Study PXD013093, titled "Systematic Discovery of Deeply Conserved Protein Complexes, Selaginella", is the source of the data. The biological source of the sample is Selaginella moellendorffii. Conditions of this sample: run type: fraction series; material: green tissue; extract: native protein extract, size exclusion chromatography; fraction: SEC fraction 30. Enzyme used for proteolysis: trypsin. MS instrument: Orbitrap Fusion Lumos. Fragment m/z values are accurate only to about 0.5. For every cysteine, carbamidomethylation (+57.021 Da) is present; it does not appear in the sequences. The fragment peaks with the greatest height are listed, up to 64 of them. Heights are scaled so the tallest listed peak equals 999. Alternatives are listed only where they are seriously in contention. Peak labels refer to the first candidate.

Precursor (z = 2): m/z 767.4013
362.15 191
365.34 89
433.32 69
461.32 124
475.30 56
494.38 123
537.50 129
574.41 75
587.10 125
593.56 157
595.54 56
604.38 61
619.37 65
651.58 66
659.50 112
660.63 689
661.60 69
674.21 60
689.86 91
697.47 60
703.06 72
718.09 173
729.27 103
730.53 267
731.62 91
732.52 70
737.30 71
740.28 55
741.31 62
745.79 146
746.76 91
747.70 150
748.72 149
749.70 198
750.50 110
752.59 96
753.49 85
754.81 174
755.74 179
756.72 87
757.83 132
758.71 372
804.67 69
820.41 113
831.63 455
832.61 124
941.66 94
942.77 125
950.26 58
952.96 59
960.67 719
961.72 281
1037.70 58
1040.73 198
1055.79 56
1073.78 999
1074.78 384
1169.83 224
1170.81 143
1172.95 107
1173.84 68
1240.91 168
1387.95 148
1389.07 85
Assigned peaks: y9 at 1073.78; y8 at 960.67; y11²⁺ at 660.63; y7 at 831.63; y9+i at 1074.78; p-H2O²⁺ at 758.71; y8+i at 961.72; y6 at 730.53; b10 at 1169.83; b9 at 1040.73; y12²⁺ at 718.09; b11 at 1240.91; y5 at 593.56; b12 at 1387.95; b10+i at 1170.81; y9²⁺ at 537.50; y10²⁺ at 587.10; y7+i at 832.61; b4 at 461.32; y4 at 494.38; y10 at 1172.95; b8 at 941.66; y6+i at 731.62; y3 at 365.34; b12+i at 1389.07; b5 at 574.41; b7 at 804.67; a4 at 433.32; y10+i at 1173.84; y11-H2O²⁺ at 651.58; y9-H2O at 1055.79
Candidate: VDFVLETHVEAFK
Certainty: high
Other contenders: none found
Modifications: none
Matched intensity: 68%
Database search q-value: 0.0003
Order taken from the database: none